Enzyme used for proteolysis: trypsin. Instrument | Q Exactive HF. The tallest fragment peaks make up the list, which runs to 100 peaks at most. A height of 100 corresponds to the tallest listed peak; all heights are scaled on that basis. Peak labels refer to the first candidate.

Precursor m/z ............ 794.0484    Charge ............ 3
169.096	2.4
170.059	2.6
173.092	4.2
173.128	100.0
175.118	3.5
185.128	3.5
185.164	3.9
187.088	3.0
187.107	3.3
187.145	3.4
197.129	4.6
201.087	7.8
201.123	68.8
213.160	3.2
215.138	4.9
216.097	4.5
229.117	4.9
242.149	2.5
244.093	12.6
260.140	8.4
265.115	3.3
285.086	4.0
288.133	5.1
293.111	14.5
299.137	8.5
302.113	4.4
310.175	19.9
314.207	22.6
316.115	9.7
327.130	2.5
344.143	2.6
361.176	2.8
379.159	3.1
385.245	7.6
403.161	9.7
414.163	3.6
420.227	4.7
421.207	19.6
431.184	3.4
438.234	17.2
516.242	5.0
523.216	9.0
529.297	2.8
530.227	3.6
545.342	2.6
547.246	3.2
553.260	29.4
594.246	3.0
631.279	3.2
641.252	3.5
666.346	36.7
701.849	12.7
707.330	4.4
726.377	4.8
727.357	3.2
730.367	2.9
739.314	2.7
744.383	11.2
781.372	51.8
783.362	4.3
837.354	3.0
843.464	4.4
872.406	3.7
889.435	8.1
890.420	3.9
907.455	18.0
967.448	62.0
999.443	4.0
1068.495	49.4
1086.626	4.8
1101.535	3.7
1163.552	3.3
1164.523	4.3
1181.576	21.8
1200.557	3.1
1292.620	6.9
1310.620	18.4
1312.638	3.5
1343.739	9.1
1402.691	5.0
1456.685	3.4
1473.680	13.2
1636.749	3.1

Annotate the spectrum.
* 310.175 = y2+ +YK
* 438.234 = y3+ +Q
* 553.260 = y4+ +D
* 666.346 = y5+ +L
* 781.372 = y6+ +D
* 967.448 = y7+ +W
* 1068.495 = y8+ +T
* 1181.576 = y9+ +L
* 1310.620 = y10+ +E
* 1473.680 = y11+ +Y
* 1636.749 = y12+ +Y
* 201.123 = b2+ +TV
* 314.207 = b3+ +L
* 385.245 = b4+ +A
* 529.297 = b6+ +GS
* 744.383 = b8+ +TN
* 907.455 = b9+ +Y
* 1312.638 = b12+ +YEL
* 421.207 = y3-NH3+
* 1292.620 = y10-H2O+
* 726.377 = b8-H2O+
* 727.357 = b8-NH3+
* 889.435 = b9-H2O+
* 890.420 = b9-NH3+
* 173.128 = a2+
* 185.128 = LA internal
* 185.164 = VL-CO internal
* 187.145 = LT-CO internal
* 197.129 = LT-H2O internal
* 213.160 = VL internal
* 215.138 = LT internal
* 216.097 = TN internal
* 229.117 = DL internal
* 242.149 = LAG internal
* 244.093 = DQ internal
* 260.140 = TW-CO internal
* 265.115 = YE-CO internal
* 288.133 = TW internal
* 293.111 = YE internal
* 299.137 = YY-CO internal
* 302.113 = WD internal
* 327.130 = YY internal
* 344.143 = DLD internal
* 379.159 = TNY internal
* 403.161 = TWD internal
* 516.242 = LTWD internal
* 530.227 = WDLD internal

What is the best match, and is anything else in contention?
1. TVLAGSTNYYELTWDLDQYK, 99%